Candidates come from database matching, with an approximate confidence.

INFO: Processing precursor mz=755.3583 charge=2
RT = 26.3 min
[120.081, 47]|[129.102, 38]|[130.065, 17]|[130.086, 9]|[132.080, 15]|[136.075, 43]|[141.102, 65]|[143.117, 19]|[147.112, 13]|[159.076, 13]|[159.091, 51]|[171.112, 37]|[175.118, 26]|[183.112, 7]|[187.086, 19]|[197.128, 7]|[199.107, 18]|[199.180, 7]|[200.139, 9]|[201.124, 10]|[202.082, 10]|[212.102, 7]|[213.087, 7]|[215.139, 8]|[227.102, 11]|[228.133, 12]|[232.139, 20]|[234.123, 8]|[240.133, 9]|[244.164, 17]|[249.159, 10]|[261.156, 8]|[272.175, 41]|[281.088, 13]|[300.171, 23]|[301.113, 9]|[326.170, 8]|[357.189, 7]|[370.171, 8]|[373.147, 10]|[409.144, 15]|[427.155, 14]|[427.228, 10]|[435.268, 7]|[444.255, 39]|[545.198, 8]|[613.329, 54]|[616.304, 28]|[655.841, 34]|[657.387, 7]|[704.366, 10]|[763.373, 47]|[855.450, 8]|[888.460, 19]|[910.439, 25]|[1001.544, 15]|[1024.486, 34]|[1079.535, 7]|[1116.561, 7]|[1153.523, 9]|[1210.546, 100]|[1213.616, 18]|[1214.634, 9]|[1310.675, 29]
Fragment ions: {"175.12": "y1", "444.26": "y4", "616.30": "y5", "763.37": "y6", "910.44": "y7", "1024.49": "y8", "1153.52": "y9", "1210.55": "y10", "300.17": "b2", "357.19": "b3", "427.23": "y4-17", "272.18": "a2", "301.11": "int GEN", "373.15": "int WGE", "120.08": "Imm-F", "159.09": "Imm-W"}
Call: LWGENFFD[Carbamidomethyl]PATR
Conf.: 0.90
PTMs: carbamidomethylation on D8 | Elemental formula: C70H96N18O20 | Matched intensity: 40% | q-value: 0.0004 | Protein: Elongation factor 2 (LOS1, Q9ASR1) | Protein positions: 244-255 | Taxon: Arabidopsis thaliana

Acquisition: The analysed material came from Arabidopsis thaliana. Conditions of this sample: material: anthers; time: flower stage 12-15; extract: immunoprecipitate. For digestion, trypsin was used. Acquisition: HCD on LTQ.